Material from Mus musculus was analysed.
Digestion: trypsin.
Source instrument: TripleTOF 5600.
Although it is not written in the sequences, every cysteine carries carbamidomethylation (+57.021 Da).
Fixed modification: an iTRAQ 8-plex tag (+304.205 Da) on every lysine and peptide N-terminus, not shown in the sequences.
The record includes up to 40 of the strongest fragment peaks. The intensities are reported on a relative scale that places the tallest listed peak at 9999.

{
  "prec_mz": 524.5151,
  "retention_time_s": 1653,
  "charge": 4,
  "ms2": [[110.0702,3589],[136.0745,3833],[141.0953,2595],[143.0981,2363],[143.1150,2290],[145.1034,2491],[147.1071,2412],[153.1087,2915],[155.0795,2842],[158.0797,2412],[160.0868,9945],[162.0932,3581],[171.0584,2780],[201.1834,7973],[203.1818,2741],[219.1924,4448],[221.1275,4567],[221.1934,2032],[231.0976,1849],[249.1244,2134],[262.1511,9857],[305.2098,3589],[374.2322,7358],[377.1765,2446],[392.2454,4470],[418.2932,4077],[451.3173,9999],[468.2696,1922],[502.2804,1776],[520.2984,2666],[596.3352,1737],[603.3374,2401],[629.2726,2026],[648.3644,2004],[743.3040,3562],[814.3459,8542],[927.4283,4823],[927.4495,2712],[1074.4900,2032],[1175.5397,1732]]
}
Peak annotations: y2 +SR 262.1511, y3 +D 377.1765, y5 +HD 629.2726, y6 +N 743.3040, y7 +A 814.3459, y8 +L 927.4283, y9 +F 1074.4900, y10 +T 1175.5397, b1 +S 392.2454, b2 +Q 520.2984, b3-H2O 603.3374, Imm-H 110.0702, tag ion 305.2098
Match: SQTEAVTFLANHDDSR (prob. 99%)
Formula: C81[13C]7H139N26[15N]O32; Calculated monoisotopic mass: 2094.0285 Da; Matched intensity: 35%; Bonds covered: 10 of 15; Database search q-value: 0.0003; Source protein: Polymerase delta-interacting protein 2 (Poldip2, Q91VA6); Measured neutral mass: 2094.031 Da; Stretches of unproven order: T3-V6, H12-D13, S15-R16